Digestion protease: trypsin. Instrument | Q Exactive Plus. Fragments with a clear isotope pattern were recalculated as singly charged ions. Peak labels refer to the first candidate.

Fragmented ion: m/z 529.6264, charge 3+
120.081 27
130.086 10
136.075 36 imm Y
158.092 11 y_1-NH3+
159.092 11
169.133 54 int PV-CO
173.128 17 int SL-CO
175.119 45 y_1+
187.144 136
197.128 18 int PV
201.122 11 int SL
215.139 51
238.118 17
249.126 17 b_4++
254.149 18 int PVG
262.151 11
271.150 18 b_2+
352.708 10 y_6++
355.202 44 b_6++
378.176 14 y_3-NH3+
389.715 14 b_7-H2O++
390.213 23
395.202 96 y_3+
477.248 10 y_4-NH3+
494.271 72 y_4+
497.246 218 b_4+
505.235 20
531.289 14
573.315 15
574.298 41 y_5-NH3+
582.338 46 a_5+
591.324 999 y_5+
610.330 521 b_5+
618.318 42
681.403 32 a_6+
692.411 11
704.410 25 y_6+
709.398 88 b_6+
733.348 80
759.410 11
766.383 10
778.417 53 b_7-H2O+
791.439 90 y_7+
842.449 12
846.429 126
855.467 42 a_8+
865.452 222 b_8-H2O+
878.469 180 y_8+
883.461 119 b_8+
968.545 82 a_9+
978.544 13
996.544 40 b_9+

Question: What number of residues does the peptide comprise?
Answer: Residues: 14.

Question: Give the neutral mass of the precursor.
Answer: 1585.857 Da, from (m/z − 1.00728) × 3.

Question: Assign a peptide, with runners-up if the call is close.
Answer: RNPEIVSSLPVGYR
Confidence: 99%

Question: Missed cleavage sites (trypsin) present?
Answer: After R1; 1 in total.

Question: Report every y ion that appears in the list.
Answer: y1, y3, y4, y5, y6, y7 and y8.

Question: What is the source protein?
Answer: Amino acid/amide ABC transporter substrate-binding protein, HAAT family (SAMN05444388_105126, A0A1M5NUA1), residues 190 to 203.